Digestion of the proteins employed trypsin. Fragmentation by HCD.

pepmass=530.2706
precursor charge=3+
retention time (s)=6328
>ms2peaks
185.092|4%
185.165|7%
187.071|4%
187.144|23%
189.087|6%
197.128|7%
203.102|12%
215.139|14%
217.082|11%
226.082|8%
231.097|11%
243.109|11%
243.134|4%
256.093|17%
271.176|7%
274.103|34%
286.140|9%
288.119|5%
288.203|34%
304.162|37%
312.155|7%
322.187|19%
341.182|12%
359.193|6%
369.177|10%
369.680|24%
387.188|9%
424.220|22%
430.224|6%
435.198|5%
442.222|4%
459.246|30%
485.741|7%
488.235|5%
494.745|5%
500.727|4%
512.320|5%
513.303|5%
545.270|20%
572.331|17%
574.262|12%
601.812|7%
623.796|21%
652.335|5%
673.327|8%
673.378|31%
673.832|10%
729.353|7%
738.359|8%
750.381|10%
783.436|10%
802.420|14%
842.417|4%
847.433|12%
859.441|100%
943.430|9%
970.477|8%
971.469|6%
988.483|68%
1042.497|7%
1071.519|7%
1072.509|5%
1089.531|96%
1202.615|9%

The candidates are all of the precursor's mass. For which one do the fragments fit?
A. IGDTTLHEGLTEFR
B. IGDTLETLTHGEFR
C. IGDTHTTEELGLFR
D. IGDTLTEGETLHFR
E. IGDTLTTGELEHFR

D = IGDTLTEGETLHFR.

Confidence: 99%
Assigned peaks:
ion	m/z
internal-EG	187.071
internal-TL-28	187.144
internal-DT-28	189.087
internal-TL-18	197.128
internal-TE-28	203.102
internal-TL	215.139
internal-DT	217.082
internal-TE	231.097
internal-GDT-18	256.093
internal-GDT	274.103
b3	286.140
internal-TEG	288.119
y2	322.187
a4	359.193
b4-18	369.177
b4	387.188
y7^2	430.224
y3-17	442.222
y3	459.246
y8-18^2	485.741
y8^2	494.745
y9^2	545.270
y4	572.331
y10^2	601.812
y11^2	652.335
y5	673.378
y13-18^2	729.353
y13^2	738.359
y6	802.420
y7-17	842.417
y7	859.441
y8-18	970.477
y8	988.483
y9-18	1071.519
y9-17	1072.509
y9	1089.531
y10	1202.615